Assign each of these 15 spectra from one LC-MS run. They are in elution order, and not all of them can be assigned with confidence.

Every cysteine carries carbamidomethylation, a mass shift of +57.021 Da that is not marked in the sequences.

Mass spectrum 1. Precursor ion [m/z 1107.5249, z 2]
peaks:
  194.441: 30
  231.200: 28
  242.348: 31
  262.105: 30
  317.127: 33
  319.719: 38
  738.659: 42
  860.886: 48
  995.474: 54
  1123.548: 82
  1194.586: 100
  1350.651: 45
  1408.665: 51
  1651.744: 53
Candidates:
#1 IMGQMNSTGVAGAGTNYADQVK selected as M+1 (60%)
Peak assignments: 1194.586: y12; 1123.548: y11; 995.474: y9; 1350.651: y14; 317.127: internal MGQ

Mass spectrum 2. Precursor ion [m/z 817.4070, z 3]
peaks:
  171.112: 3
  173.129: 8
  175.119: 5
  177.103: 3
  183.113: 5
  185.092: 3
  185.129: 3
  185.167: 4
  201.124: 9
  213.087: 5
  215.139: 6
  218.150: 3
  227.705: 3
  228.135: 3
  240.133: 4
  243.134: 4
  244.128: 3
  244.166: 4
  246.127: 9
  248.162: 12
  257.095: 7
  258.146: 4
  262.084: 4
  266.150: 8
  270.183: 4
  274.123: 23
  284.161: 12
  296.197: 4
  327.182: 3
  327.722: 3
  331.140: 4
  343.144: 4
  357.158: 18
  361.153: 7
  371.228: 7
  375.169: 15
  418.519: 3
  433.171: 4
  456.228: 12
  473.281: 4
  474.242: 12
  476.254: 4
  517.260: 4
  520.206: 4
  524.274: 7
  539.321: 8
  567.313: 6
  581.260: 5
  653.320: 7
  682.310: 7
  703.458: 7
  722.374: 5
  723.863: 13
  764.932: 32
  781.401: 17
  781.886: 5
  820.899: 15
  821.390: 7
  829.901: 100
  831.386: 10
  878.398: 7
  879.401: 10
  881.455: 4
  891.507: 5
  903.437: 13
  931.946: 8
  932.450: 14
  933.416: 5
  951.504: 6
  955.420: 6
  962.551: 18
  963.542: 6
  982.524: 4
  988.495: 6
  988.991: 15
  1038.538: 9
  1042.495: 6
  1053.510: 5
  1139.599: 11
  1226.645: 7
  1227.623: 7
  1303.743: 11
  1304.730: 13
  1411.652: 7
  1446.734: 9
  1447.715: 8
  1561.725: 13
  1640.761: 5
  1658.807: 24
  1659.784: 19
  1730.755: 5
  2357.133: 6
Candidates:
#1 LCTVIGFPN[Deamidated]GYSTSAVKEFETK selected as M+1 (90%)
Elemental formula: C110H169N25O36S
Peak assignments: 829.901: y15 2+; 1658.807: y15; 274.123: b2; 357.158: b3-H2O; 781.401: y6; 988.991: y18 2+ iso1; 375.169: b3; 820.899: y15-H2O 2+; 932.450: y17 2+ iso1; 903.437: y16 2+; 1561.725: y14; 723.863: y13 2+; 456.228: b4-H2O; 248.162: y2; 474.242: b4; 1139.599: y10; 1038.538: y9; 1446.734: y13; 201.124: internal TV; 246.127: a2; 931.946: y17 2+; 173.129: internal TV-CO; 821.390: y15-NH3 2+; 1226.645: y11; 371.228: internal TVIG; 361.153: internal CTV; 1411.652: b13; 653.320: y5; 524.274: y4; 1042.495: b10-H2O; 988.495: y18 2+; 951.504: y8; 1640.761: y15-H2O; 213.087: internal PN[Deamidated]; 183.113: internal TV-H2O; 262.084: internal CT; 240.133: internal KE-H2O; 343.144: internal CTV-H2O; 476.254: y8 2+; 520.206: internal PN[Deamidated]GYS; 258.146: internal KE; 270.183: internal VIG; 433.171: internal PN[Deamidated]GY; 185.092: internal PN[Deamidated]-CO; 171.112: internal IG

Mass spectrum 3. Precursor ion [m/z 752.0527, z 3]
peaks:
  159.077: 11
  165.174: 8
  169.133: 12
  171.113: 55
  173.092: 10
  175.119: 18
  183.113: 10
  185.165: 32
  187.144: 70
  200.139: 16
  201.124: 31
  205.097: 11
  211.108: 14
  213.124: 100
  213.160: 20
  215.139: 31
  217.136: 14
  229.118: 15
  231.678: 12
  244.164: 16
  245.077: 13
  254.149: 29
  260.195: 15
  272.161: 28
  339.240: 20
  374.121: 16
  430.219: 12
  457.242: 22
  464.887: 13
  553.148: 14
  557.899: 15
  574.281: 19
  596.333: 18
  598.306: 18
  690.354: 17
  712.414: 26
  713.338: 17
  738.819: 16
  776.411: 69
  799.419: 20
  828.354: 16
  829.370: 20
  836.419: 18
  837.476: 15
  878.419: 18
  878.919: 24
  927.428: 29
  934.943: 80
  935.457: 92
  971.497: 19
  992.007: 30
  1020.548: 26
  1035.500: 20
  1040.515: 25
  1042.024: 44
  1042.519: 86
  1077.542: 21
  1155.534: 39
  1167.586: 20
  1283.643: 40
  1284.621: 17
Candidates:
#1 VATIIDEEVKDIVDDCYKK selected as M+1 (99%)
Elemental formula: C98H161N23O35S; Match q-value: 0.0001
Peak assignments: 1042.519: y17 2+ iso1; 934.943: y15 2+; 171.113: b2; 1042.024: y17 2+; 1283.643: y10; 1155.534: y9; 927.428: y7; 254.149: b3-H2O; 272.161: b3; 1040.515: y8; 878.919: y14 2+ iso1; 1077.542: y18 2+; 878.419: y14 2+; 598.306: y4; 713.338: y5; 828.354: y6; 374.121: internal DEE; 244.164: a3

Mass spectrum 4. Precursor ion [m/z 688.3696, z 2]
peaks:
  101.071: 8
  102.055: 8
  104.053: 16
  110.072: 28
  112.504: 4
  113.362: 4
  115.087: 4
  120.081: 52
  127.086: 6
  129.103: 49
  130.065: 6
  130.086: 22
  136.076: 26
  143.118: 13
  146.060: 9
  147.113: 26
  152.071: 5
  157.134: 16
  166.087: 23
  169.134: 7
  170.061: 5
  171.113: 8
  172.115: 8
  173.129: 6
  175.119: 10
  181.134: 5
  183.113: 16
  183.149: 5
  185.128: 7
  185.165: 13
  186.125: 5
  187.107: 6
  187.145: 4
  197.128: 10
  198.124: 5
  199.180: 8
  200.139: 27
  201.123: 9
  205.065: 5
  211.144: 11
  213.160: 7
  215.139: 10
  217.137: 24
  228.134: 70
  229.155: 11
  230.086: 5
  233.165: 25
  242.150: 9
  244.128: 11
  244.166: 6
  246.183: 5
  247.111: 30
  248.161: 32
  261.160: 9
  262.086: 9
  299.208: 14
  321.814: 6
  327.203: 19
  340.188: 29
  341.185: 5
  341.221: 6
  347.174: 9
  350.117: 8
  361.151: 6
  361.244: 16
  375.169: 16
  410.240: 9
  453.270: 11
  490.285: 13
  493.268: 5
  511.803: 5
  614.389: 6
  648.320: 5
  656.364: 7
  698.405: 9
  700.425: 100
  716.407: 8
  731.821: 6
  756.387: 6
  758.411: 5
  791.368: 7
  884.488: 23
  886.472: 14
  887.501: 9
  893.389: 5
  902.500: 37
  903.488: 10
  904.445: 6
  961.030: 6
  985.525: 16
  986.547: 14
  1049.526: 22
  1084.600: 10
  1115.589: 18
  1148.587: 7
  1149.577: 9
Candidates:
#1 GGIVM[Oxidation]W[Oxidation]PLEITK (75%)
Peak assignments: 700.425: y6; 228.134: b3; 129.103: y1-H2O; 902.500: y7; 248.161: y2; 340.188: internal PLE; 200.139: a3; 147.113: y1; 884.488: y7-H2O; 1049.526: y8; 130.086: y1-NH3; 327.203: b4; 104.053: imm M; 361.244: y3; 299.208: a4; 490.285: y4; 453.270: internal PLEI; 1084.600: y9-CH4SO; 410.240: b5-CH4SO; 102.055: imm E; 1148.587: y9; 656.364: parent-CH4SO 2+

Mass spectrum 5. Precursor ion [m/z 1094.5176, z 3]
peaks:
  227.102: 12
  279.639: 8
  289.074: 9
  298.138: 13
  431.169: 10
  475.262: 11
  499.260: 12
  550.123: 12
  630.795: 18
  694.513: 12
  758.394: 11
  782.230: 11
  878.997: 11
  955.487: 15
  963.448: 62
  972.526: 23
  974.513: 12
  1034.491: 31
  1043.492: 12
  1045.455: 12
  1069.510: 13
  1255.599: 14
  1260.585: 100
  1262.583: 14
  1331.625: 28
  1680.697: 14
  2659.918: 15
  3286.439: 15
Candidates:
#1 AVAQEFLNVGCNVVVSDM[Oxidation]APEAPEFDTAAGR selected as M+1 (85%)
Elemental formula: C140H218N38O49S2; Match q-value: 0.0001
Peak assignments: 1260.585: y12; 963.448: y9; 1034.491: y10; 1331.625: y13; 972.526: b9; 630.795: y12 2+; 955.487: b9-NH3; 298.138: internal APE; 227.102: internal PE; 475.262: y5; 431.169: internal NVGC

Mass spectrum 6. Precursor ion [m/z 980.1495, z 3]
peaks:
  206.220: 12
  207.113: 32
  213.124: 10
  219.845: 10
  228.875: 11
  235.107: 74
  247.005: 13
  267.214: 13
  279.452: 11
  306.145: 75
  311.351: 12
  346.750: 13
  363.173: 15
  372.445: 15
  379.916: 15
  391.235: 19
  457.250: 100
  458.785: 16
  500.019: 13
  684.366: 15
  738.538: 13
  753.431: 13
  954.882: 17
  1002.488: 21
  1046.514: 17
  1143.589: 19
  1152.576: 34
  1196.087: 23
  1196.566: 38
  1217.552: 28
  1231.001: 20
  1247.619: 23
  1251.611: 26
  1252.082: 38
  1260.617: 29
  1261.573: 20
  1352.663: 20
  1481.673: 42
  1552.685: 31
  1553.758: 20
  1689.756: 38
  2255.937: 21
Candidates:
#1 YAAIQSGIMLTVHAYTGDQMTLDGPQR selected as M+1 (90%)
Elemental formula: C127H201N35O41S2; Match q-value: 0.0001
Peak assignments: 457.250: y4; 306.145: b3; 235.107: b2; 1481.673: y13; 1689.756: y15; 1152.576: y21 2+; 207.113: a2; 1552.685: y14; 1260.617: b24-H2O 2+; 1217.552: y11; 1251.611: y23-NH3 2+; 1196.087: y22 2+; 1002.488: b19-NH3 2+; 684.366: b13-H2O 2+

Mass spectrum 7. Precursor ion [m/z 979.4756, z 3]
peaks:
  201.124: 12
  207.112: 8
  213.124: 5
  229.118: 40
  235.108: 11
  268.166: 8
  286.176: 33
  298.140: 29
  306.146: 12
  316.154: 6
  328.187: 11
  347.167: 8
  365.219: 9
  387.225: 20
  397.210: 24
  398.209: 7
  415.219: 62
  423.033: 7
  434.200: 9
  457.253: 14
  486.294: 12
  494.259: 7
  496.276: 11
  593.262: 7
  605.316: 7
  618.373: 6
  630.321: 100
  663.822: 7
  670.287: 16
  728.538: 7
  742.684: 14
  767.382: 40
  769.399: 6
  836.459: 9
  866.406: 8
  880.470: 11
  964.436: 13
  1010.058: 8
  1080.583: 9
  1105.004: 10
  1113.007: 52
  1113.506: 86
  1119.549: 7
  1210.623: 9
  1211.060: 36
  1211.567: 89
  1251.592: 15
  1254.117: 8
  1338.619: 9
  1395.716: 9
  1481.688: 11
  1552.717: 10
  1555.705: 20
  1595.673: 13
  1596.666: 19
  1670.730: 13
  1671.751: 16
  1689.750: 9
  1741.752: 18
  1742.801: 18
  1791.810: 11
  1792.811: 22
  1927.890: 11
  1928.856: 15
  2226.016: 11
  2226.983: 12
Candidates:
#1 SVVEVPVPAEWADCGEESLLHPVSGDR selected as M+2 (99%)
Elemental formula: C127H196N34O44S; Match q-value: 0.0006
Peak assignments: 630.321: y6; 1211.567: y22 2+ iso1; 1113.506: y20 2+ iso1; 415.219: b4; 1113.007: y20 2+; 767.382: y7; 229.118: internal VE; 1211.060: y22 2+; 286.176: b3; 298.140: internal PAE; 397.210: b4-H2O; 1555.705: y14; 387.225: a4; 670.287: internal PAEWAD; 1251.592: y23-H2O 2+; 964.436: y17 2+; 1670.730: y15; 201.124: internal SL; 496.276: b5-H2O; 328.187: internal VVE; 880.470: y8; 365.219: internal PVPA; 1080.583: y10; 434.200: y4; 347.167: y3; 268.166: b3-H2O; 494.259: internal PVPAE; 605.316: y11 2+

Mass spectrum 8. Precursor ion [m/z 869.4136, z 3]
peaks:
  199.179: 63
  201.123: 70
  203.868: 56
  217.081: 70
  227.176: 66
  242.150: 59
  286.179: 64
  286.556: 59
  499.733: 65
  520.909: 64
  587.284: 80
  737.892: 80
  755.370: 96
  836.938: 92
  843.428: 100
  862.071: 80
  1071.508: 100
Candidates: no peptide assigned

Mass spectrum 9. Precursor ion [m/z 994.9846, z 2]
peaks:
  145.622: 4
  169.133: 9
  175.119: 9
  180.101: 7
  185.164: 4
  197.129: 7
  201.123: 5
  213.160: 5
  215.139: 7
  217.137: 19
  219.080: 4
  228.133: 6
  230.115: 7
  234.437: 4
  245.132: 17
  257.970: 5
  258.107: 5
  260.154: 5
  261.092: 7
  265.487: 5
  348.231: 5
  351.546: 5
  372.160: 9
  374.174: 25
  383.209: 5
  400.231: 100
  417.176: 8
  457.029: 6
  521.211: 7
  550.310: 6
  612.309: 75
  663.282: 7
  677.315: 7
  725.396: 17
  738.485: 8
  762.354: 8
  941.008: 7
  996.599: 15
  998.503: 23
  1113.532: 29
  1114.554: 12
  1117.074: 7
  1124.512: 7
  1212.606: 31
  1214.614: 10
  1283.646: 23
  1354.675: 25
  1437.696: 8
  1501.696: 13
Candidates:
#1 IMELM[Oxidation]AAVDSWIPDPQR selected as M+1 (99%)
Elemental formula: C87H138N22O27S2; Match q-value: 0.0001
Peak assignments: 400.231: y3; 612.309: y5; 1212.606: y10; 1113.532: y9; 1354.675: y12; 374.174: b3; 1283.646: y11; 998.503: y8; 217.137: a2; 245.132: b2; 725.396: y6; 1501.696: y13; 175.119: y1; 521.211: internal MELM[Oxidation]; 261.092: internal ME; 219.080: internal M[Oxidation]A

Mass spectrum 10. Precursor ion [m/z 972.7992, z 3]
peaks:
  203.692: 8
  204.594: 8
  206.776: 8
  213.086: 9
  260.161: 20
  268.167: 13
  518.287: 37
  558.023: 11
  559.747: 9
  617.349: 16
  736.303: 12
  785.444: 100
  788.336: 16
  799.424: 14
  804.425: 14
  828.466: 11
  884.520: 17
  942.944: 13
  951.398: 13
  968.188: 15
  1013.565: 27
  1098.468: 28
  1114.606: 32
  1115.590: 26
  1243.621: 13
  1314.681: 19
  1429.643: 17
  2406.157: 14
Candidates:
#1 M[Oxidation]KEGYYYFIQFDAETEVPAVLEEK selected as M+1 (90%)
Elemental formula: C135H195N27O43S; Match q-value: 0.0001
Peak assignments: 785.444: y7; 518.287: y4; 1114.606: y10; 1098.468: b8; 1013.565: y9; 1314.681: y12; 884.520: y8; 617.349: y5; 788.336: b6; 951.398: b7; 268.167: internal VPA

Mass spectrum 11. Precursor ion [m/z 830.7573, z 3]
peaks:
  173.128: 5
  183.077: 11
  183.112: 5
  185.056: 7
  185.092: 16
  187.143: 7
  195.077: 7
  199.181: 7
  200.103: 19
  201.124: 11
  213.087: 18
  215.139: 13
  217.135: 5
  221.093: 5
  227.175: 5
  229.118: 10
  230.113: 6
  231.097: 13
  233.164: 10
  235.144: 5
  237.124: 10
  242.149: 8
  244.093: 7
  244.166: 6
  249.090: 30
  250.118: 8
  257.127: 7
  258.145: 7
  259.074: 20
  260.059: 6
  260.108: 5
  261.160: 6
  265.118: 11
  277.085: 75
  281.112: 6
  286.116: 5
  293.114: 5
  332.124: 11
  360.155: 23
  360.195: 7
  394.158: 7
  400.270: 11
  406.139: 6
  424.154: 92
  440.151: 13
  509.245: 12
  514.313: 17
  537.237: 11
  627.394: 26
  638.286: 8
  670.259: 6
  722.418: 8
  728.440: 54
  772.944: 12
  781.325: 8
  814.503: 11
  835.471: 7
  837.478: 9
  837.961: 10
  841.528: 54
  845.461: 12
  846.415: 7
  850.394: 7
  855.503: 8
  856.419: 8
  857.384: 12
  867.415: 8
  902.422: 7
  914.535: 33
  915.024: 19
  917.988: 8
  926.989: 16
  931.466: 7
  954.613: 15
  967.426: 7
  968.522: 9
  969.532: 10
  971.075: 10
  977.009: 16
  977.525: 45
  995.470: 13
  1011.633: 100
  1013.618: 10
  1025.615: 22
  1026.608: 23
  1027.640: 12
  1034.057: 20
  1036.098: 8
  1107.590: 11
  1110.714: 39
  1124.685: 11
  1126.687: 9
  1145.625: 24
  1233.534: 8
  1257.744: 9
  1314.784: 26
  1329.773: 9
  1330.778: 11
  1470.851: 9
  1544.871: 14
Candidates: no peptide assigned

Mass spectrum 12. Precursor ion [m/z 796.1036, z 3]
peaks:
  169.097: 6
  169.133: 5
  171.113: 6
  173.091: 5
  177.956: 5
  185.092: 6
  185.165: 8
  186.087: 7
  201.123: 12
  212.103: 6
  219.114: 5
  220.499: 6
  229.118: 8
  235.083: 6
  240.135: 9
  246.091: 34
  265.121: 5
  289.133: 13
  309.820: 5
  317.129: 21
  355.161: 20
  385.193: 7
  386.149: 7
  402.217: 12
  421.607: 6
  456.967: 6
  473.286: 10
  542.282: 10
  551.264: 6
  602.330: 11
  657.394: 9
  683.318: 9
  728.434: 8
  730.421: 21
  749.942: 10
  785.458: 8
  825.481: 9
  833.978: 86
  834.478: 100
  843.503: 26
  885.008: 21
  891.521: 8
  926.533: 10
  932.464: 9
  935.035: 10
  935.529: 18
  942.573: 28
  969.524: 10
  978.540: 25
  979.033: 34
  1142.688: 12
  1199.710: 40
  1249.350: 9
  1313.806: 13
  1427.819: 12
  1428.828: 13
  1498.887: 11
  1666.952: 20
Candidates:
#1 MGGALSTTPAADLGSIVIKEALNR selected as M+1 (99%)
Elemental formula: C102H177N29O34S; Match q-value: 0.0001
Peak assignments: 834.478: y16 2+ iso1; 833.978: y16 2+; 1199.710: y11; 979.033: y19 2+ iso1; 246.091: b3; 942.573: y8; 843.503: y7; 978.540: y19 2+; 730.421: y6; 317.129: b4; 1666.952: y16; 355.161: internal PAAD; 935.529: y18 2+ iso1; 289.133: a4; 1428.828: y13 iso1; 1427.819: y13; 1142.688: y10; 201.123: internal LS; 1498.887: y14; 602.330: y5; 473.286: y4; 749.942: y14 2+; 935.035: y18 2+; 969.524: y19-H2O 2+; 825.481: y7-H2O; 240.135: internal PAA; 785.458: y15 2+; 229.118: internal DL; 186.087: internal GGA; 169.097: internal PA; 171.113: internal LG

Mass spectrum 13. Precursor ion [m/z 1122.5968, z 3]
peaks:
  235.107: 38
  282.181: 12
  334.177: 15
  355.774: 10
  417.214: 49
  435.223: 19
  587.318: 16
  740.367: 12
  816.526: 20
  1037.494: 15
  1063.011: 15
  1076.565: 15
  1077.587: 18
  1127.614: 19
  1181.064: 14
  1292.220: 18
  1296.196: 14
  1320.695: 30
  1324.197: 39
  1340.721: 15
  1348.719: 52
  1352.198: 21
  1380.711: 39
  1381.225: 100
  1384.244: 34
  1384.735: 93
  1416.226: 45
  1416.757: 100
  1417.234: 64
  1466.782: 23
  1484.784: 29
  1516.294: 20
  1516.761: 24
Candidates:
#1 YAVTVAGGGSTFTP[Oxidation]GIALMLLEHMDRFPIRK selected as M+1 (40%)
#2 YAVTVAGGGSTFTPGIALM[Oxidation]LLEHMDRFPIRK selected as M+1 (25%)
#3 YAVTVAGGGSTFTPGIALMLLEHM[Oxidation]DRFPIRK selected as M+1 (15%)
Peak assignments, assuming the first: 417.214: b4-H2O; 1416.226: y26 2+; 1380.711: y25 2+; 235.107: b2; 1352.198: y24 2+; 1516.294: y28 2+; 816.526: y6; 1127.614: y19 2+; 435.223: b4; 587.318: b6-H2O; 334.177: b3

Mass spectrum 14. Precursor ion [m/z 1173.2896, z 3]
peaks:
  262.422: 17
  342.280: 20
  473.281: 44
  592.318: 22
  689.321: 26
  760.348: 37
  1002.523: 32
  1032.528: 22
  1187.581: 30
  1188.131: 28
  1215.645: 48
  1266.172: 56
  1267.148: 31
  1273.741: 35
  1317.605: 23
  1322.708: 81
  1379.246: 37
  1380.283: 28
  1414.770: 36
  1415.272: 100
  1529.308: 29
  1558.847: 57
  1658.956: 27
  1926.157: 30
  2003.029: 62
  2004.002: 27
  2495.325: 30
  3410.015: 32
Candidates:
#1 AM[Oxidation]LEDIAILTGGTVISEEVGLDLKETTIDQLGR selected as M+1 (90%)
Elemental formula: C151H258N38O55S; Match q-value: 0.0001
Peak assignments: 1415.272: y27 2+ iso1; 1322.708: y25 2+; 2003.029: y18; 1558.847: y14; 1266.172: y24 2+; 1215.645: y23 2+; 473.281: y4; 760.348: b7; 1379.246: y26 2+; 1414.770: y27 2+; 689.321: b6; 1032.528: y9

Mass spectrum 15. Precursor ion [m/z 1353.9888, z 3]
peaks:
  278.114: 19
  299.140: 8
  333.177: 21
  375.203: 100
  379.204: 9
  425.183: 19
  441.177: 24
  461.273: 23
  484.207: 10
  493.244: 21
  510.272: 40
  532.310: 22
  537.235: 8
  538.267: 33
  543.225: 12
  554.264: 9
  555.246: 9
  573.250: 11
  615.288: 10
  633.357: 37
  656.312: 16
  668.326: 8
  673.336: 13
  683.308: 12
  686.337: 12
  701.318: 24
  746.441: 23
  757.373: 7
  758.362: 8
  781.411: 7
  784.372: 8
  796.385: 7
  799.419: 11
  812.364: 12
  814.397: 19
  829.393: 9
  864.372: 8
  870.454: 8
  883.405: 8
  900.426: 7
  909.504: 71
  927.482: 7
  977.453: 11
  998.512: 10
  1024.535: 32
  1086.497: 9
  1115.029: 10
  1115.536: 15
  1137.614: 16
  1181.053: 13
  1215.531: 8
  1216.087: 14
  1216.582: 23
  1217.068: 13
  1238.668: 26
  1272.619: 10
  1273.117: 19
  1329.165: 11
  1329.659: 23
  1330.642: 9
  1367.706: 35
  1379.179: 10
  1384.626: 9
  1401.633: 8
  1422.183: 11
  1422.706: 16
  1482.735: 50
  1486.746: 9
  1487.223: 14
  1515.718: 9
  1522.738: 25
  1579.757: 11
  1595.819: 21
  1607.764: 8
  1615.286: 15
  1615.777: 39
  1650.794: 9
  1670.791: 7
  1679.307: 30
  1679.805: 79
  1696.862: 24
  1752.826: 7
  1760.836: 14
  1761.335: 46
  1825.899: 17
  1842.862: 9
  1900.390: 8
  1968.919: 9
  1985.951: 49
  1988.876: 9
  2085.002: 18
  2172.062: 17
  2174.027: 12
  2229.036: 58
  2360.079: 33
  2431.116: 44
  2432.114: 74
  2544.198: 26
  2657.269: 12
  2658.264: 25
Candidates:
#1 LFNYYGAADAESVIIAMGSVCETIDETIDYLTAKGEK selected as M+2 (99%)
Elemental formula: C179H277N41O62S2; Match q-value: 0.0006
Peak assignments: 375.203: b3; 1679.805: y32 2+ iso1; 2432.114: y22 iso1; 909.504: y8; 2229.036: y20; 1482.735: y13; 1985.951: y17; 1761.335: y33 2+ iso1; 2431.116: y22; 510.272: a4; 1615.777: y30 2+ iso1; 633.357: y6; 1367.706: y12; 538.267: b4; 2360.079: y21; 1024.535: y9; 1679.307: y32 2+; 2544.198: y23; 1238.668: y11; 2658.264: y24 iso1; 1696.862: y15; 701.318: b5; 441.177: internal NYY; 1329.659: y24 2+ iso1; 746.441: y7; 1216.582: y22 2+ iso1; 461.273: y4; 532.310: y5; 333.177: y3; 1595.819: y14; 1273.117: y23 2+ iso1; 425.183: internal FNY; 278.114: internal NY; 2085.002: y18; 1825.899: y16; 2172.062: y19; 1137.614: y10; 1115.536: y20 2+ iso1; 1615.286: y30 2+; 1760.836: y33 2+; 1216.087: y22 2+; 673.336: a5; 2657.269: y24; 812.364: b7-NH3; 683.308: b5-H2O; 1329.165: y24 2+; 1579.757: y29 2+; 1422.183: y26 2+; 1272.619: y23 2+; 1115.029: y20 2+; 829.393: b7; 1086.497: b10; 1486.746: y27 2+; 1968.919: y17-NH3; 1384.626: b13-NH3; 1650.794: y31 2+; 758.362: b6; 1401.633: b13; 1215.531: b11; 883.405: b8-NH3; 1670.791: y32-NH3 2+; 900.426: b8

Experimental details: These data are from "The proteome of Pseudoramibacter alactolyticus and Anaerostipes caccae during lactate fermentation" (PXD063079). The study covers Anaerostipes caccae and Pseudoramibacter alactolyticus. Proteomics of the chain-elongating bacteria Pseudoramibacter alactolyticus and Anaerostipes caccae grown on lactate with added acetate. For P. alactolyticus, the effect of leaving out acetate on the soluble proteome was also tested by comparing cultures grown on lactate with and without acetate. Recorded for this sample: material: cells; time: mid-exponential phase. Digestion of the proteins employed trypsin. These are HCD spectra acquired on Q Exactive.